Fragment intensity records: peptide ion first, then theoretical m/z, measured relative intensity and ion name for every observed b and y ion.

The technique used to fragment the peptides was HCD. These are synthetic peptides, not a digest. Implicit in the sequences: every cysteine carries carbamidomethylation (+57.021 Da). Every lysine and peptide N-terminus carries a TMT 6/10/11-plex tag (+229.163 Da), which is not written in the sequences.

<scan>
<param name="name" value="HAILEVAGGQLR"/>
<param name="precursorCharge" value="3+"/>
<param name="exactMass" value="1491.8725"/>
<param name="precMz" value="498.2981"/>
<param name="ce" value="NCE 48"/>
<ions>
<Peak x="438.266" rel="100" label="b2"/>
<Peak x="367.229" rel="68" label="b1"/>
<Peak x="551.350" rel="52" label="b3"/>
<Peak x="601.342" rel="28" label="y6"/>
<Peak x="530.305" rel="27" label="y5"/>
<Peak x="175.119" rel="21" label="y1"/>
<Peak x="664.434" rel="13" label="b4"/>
<Peak x="700.410" rel="11" label="y7"/>
<Peak x="219.637" rel="7" label="b2 2+"/>
<Peak x="793.477" rel="7" label="b5"/>
<Peak x="184.118" rel="6" label="b1 2+"/>
<Peak x="288.203" rel="6" label="y2"/>
<Peak x="473.283" rel="6" label="y4"/>
<Peak x="276.179" rel="5" label="b3 2+"/>
<Peak x="829.453" rel="5" label="y8"/>
<Peak x="332.721" rel="2" label="b4 2+"/>
<Peak x="416.262" rel="2" label="y3"/>
<Peak x="397.242" rel="1" label="b5 2+"/>
<Peak x="942.537" rel="1" label="y9"/>
</ions>
</scan>

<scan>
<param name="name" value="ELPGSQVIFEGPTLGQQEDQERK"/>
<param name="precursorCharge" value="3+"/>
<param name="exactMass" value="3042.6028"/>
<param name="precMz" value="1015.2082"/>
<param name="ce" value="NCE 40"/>
<ions>
<Peak x="359.213" rel="100" label="b1"/>
<Peak x="472.297" rel="81" label="b2"/>
<Peak x="841.462" rel="72" label="b6"/>
<Peak x="940.530" rel="45" label="b7"/>
<Peak x="376.276" rel="44" label="y1"/>
<Peak x="331.213" rel="40" label="y3 2+"/>
<Peak x="789.478" rel="37" label="y4"/>
<Peak x="1346.686" rel="23" label="y9"/>
<Peak x="626.371" rel="21" label="b4"/>
<Peak x="713.403" rel="21" label="b5"/>
<Peak x="395.243" rel="18" label="y4 2+"/>
<Peak x="1053.614" rel="14" label="b8"/>
<Peak x="1459.770" rel="11" label="y10"/>
<Peak x="532.377" rel="10" label="y2"/>
<Peak x="857.950" rel="10" label="y13 2+"/>
<Peak x="1714.892" rel="10" label="y13"/>
<Peak x="904.505" rel="9" label="y5"/>
<Peak x="1200.683" rel="9" label="b9"/>
<Peak x="1991.003" rel="9" label="y15"/>
<Peak x="829.439" rel="7" label="y12 2+"/>
<Peak x="569.350" rel="6" label="b3"/>
<Peak x="1033.548" rel="6" label="y6"/>
<Peak x="1161.606" rel="6" label="y7"/>
<Peak x="996.005" rel="5" label="y15 2+"/>
<Peak x="1560.818" rel="5" label="y11"/>
<Peak x="1657.871" rel="5" label="y12"/>
</ions>
</scan>

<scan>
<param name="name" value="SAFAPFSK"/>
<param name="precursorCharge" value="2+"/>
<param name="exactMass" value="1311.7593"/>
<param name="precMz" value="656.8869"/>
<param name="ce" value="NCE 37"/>
<ions>
<Peak x="707.429" rel="100" label="y4"/>
<Peak x="606.345" rel="72" label="b4"/>
<Peak x="535.308" rel="71" label="b3"/>
<Peak x="388.239" rel="48" label="b2"/>
<Peak x="317.202" rel="32" label="b1"/>
<Peak x="376.276" rel="31" label="y1"/>
<Peak x="463.308" rel="28" label="y2"/>
<Peak x="778.466" rel="27" label="y5"/>
<Peak x="925.534" rel="9" label="y6"/>
<Peak x="996.572" rel="9" label="y7"/>
<Peak x="610.376" rel="8" label="y3"/>
<Peak x="850.466" rel="7" label="b6"/>
<Peak x="703.398" rel="4" label="b5"/>
<Peak x="937.498" rel="4" label="b7"/>
<Peak x="354.218" rel="3" label="y4 2+"/>
</ions>
</scan>

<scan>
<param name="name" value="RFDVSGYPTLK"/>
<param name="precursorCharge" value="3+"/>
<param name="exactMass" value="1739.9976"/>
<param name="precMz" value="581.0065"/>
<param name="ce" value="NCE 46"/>
<ions>
<Peak x="324.687" rel="100" label="b3 2+"/>
<Peak x="376.276" rel="69" label="y1"/>
<Peak x="489.360" rel="51" label="y2"/>
<Peak x="590.407" rel="51" label="y3"/>
<Peak x="648.367" rel="34" label="b3"/>
<Peak x="687.460" rel="27" label="y4"/>
<Peak x="891.489" rel="19" label="b6"/>
<Peak x="446.248" rel="18" label="b6 2+"/>
<Peak x="386.271" rel="12" label="b1"/>
<Peak x="417.737" rel="12" label="b5 2+"/>
<Peak x="193.639" rel="10" label="b1 2+"/>
<Peak x="834.467" rel="6" label="b5"/>
<Peak x="374.221" rel="5" label="b4 2+"/>
<Peak x="533.340" rel="5" label="b2"/>
<Peak x="527.780" rel="4" label="b7 2+"/>
<Peak x="747.435" rel="4" label="b4"/>
<Peak x="1054.552" rel="3" label="b7"/>
<Peak x="267.173" rel="2" label="b2 2+"/>
</ions>
</scan>

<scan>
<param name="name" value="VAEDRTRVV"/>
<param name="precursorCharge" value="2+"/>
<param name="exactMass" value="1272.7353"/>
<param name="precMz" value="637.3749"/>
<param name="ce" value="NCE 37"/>
<ions>
<Peak x="644.345" rel="100" label="b4"/>
<Peak x="529.301" rel="71" label="b7 2+"/>
<Peak x="578.835" rel="67" label="b8 2+"/>
<Peak x="630.405" rel="64" label="y5"/>
<Peak x="329.239" rel="28" label="b1"/>
<Peak x="474.303" rel="12" label="y4"/>
<Peak x="400.276" rel="11" label="b2"/>
<Peak x="745.432" rel="10" label="y6"/>
<Peak x="315.706" rel="8" label="y5 2+"/>
<Peak x="373.256" rel="8" label="y3"/>
<Peak x="945.511" rel="8" label="y8"/>
<Peak x="217.155" rel="6" label="y2"/>
<Peak x="1057.595" rel="5" label="b7"/>
<Peak x="400.727" rel="4" label="b5 2+"/>
<Peak x="800.446" rel="4" label="b5"/>
<Peak x="473.259" rel="3" label="y8 2+"/>
<Peak x="451.251" rel="2" label="b6 2+"/>
</ions>
</scan>

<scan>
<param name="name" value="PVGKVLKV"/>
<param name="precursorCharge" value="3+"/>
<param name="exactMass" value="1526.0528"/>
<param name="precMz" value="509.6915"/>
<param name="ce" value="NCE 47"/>
<ions>
<Peak x="588.428" rel="100" label="y3"/>
<Peak x="475.344" rel="89" label="y2"/>
<Peak x="687.497" rel="77" label="y4"/>
<Peak x="426.291" rel="65" label="b2"/>
<Peak x="551.392" rel="55" label="y6 2+"/>
<Peak x="470.323" rel="47" label="b5 2+"/>
<Peak x="420.789" rel="39" label="b4 2+"/>
<Peak x="483.313" rel="32" label="b3"/>
<Peak x="526.865" rel="21" label="b6 2+"/>
<Peak x="327.223" rel="15" label="b1"/>
<Peak x="840.571" rel="14" label="b4"/>
<Peak x="600.926" rel="13" label="y7 2+"/>
<Peak x="1101.776" rel="9" label="y6"/>
</ions>
</scan>

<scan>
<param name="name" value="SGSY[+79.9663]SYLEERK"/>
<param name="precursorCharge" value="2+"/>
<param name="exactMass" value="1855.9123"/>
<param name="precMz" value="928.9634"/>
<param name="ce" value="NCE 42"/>
<ions>
<Peak x="376.276" rel="100" label="y1"/>
<Peak x="661.419" rel="48" label="y3"/>
<Peak x="317.202" rel="45" label="b1"/>
<Peak x="532.377" rel="36" label="y2"/>
<Peak x="954.381" rel="23" label="b6"/>
<Peak x="374.224" rel="20" label="b2"/>
<Peak x="461.256" rel="17" label="b3"/>
<Peak x="1067.465" rel="13" label="b7"/>
<Peak x="791.317" rel="12" label="b5"/>
<Peak x="903.546" rel="12" label="y5"/>
<Peak x="704.285" rel="11" label="b4"/>
<Peak x="1066.609" rel="11" label="y6"/>
<Peak x="1153.641" rel="10" label="y7"/>
<Peak x="790.462" rel="8" label="y4"/>
<Peak x="1196.507" rel="8" label="b8"/>
</ions>
</scan>

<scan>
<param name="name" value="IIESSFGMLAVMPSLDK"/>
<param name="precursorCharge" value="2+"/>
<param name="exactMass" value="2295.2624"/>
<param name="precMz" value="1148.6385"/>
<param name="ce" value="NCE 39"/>
<ions>
<Peak x="376.276" rel="100" label="y1"/>
<Peak x="788.472" rel="81" label="y5"/>
<Peak x="343.254" rel="68" label="b1"/>
<Peak x="963.535" rel="39" label="b7"/>
<Peak x="585.381" rel="37" label="b3"/>
<Peak x="456.338" rel="31" label="b2"/>
<Peak x="672.413" rel="27" label="b4"/>
<Peak x="919.512" rel="25" label="y6"/>
<Peak x="1094.575" rel="25" label="b8"/>
<Peak x="759.445" rel="21" label="b5"/>
<Peak x="1278.697" rel="19" label="b10"/>
<Peak x="491.303" rel="17" label="y2"/>
<Peak x="1207.659" rel="17" label="b9"/>
<Peak x="906.513" rel="13" label="b6"/>
<Peak x="1089.618" rel="12" label="y8"/>
<Peak x="1377.765" rel="10" label="b11"/>
<Peak x="1018.580" rel="8" label="y7"/>
<Peak x="604.387" rel="6" label="y3"/>
</ions>
</scan>

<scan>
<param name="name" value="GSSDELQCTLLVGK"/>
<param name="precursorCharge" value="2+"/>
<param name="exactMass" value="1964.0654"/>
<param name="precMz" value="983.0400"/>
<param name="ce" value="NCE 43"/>
<ions>
<Peak x="576.283" rel="100" label="b4"/>
<Peak x="433.297" rel="78" label="y2"/>
<Peak x="705.325" rel="75" label="b5"/>
<Peak x="818.409" rel="36" label="b6"/>
<Peak x="532.366" rel="34" label="y3"/>
<Peak x="376.276" rel="32" label="y1"/>
<Peak x="946.468" rel="27" label="b7"/>
<Peak x="287.192" rel="25" label="b1"/>
<Peak x="374.224" rel="20" label="b2"/>
<Peak x="645.450" rel="18" label="y4"/>
<Peak x="461.256" rel="12" label="b3"/>
<Peak x="1106.499" rel="12" label="b8"/>
<Peak x="1207.546" rel="12" label="b9"/>
<Peak x="1320.630" rel="8" label="b10"/>
<Peak x="758.534" rel="6" label="y5"/>
<Peak x="859.581" rel="5" label="y6"/>
<Peak x="1019.612" rel="3" label="y7"/>
<Peak x="1433.714" rel="3" label="b11"/>
<Peak x="1147.671" rel="1" label="y8"/>
<Peak x="1260.755" rel="1" label="y9"/>
</ions>
</scan>

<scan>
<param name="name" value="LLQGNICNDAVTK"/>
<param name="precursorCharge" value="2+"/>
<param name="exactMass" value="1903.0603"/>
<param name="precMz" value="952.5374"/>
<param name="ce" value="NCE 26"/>
<ions>
<Peak x="647.429" rel="100" label="y4"/>
<Peak x="477.323" rel="69" label="y2"/>
<Peak x="343.254" rel="58" label="b1"/>
<Peak x="456.338" rel="56" label="b2"/>
<Peak x="584.397" rel="52" label="b3"/>
<Peak x="376.276" rel="44" label="y1"/>
<Peak x="1257.646" rel="44" label="b9"/>
<Peak x="868.545" rel="39" label="b6"/>
<Peak x="755.461" rel="30" label="b5"/>
<Peak x="1036.529" rel="28" label="y7"/>
<Peak x="1320.678" rel="21" label="y10"/>
<Peak x="576.392" rel="15" label="y3"/>
<Peak x="1427.751" rel="15" label="b11"/>
<Peak x="641.418" rel="13" label="b4"/>
<Peak x="876.499" rel="13" label="y6"/>
<Peak x="781.414" rel="11" label="y12 2+"/>
<Peak x="1448.736" rel="11" label="y11"/>
<Peak x="762.456" rel="10" label="y5"/>
<Peak x="1028.576" rel="9" label="b7"/>
<Peak x="1149.614" rel="9" label="y8"/>
<Peak x="1328.683" rel="9" label="b10"/>
<Peak x="1263.656" rel="7" label="y9"/>
<Peak x="1561.821" rel="7" label="y12"/>
<Peak x="724.872" rel="5" label="y11 2+"/>
</ions>
</scan>

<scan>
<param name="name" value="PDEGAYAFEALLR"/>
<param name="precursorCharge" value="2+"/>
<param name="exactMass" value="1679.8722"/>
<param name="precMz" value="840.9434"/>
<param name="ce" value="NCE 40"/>
<ions>
<Peak x="175.119" rel="100" label="y1"/>
<Peak x="442.250" rel="79" label="b2"/>
<Peak x="472.324" rel="65" label="y4"/>
<Peak x="933.452" rel="60" label="b7"/>
<Peak x="699.351" rel="48" label="b5"/>
<Peak x="862.414" rel="46" label="b6"/>
<Peak x="1239.637" rel="31" label="y11"/>
<Peak x="1110.594" rel="21" label="y10"/>
<Peak x="571.292" rel="18" label="b3"/>
<Peak x="628.314" rel="18" label="b4"/>
<Peak x="1209.562" rel="17" label="b9"/>
<Peak x="1080.520" rel="16" label="b8"/>
<Peak x="288.203" rel="13" label="y2"/>
<Peak x="1280.600" rel="11" label="b10"/>
<Peak x="401.287" rel="10" label="y3"/>
<Peak x="819.472" rel="10" label="y7"/>
<Peak x="982.536" rel="8" label="y8"/>
<Peak x="601.367" rel="6" label="y5"/>
<Peak x="748.435" rel="6" label="y6"/>
<Peak x="1053.573" rel="6" label="y9"/>
<Peak x="1354.664" rel="5" label="y12"/>
<Peak x="327.223" rel="2" label="b1"/>
<Peak x="1393.684" rel="2" label="b11"/>
</ions>
</scan>